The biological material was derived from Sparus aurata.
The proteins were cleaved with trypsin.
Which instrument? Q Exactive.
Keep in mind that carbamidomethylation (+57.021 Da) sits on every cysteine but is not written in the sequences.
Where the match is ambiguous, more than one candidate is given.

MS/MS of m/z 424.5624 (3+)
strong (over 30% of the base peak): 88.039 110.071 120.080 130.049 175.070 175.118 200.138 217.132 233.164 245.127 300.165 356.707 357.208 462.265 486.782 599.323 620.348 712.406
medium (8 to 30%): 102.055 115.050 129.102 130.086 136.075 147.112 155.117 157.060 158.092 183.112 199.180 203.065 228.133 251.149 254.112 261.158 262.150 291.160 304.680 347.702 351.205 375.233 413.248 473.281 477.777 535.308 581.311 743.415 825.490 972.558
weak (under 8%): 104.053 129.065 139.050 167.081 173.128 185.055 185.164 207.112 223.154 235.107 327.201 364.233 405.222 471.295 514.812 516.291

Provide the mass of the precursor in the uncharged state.
(m/z − 1.00728) × 3 = 1270.665 Da.

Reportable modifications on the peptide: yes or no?
No, there is none to report.

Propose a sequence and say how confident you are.
- DSPFILHSISR (0.99)

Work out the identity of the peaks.
175.118 = y1 | 262.150 = y2 | 375.233 = y3 | 462.265 = y4 | 599.323 = y5 | 300.165 = y5^2+ | 712.406 = y6 | 356.707 = y6^2+ | 825.490 = y7 | 413.248 = y7^2+ | 972.558 = y8 | 486.782 = y8^2+ | 535.308 = y9^2+ | 357.208 = y9^3+ | 203.065 = b2 | 158.092 = y1-17 | 581.311 = y5-18 | 291.160 = y5-18^2+ | 347.702 = y6-18^2+ | 477.777 = y8-18^2+ | 185.055 = b2-18 | 88.039 = a1 | 175.070 = a2 | 217.132 = int. PF-28 | 223.154 = int. LH-28 | 233.164 = int. FI-28 | 245.127 = int. PF | 251.149 = int. LH | 261.158 = int. FI | 364.233 = int. ILH | 471.295 = int. PFIL | 110.071 = Imm-H | 120.080 = Imm-F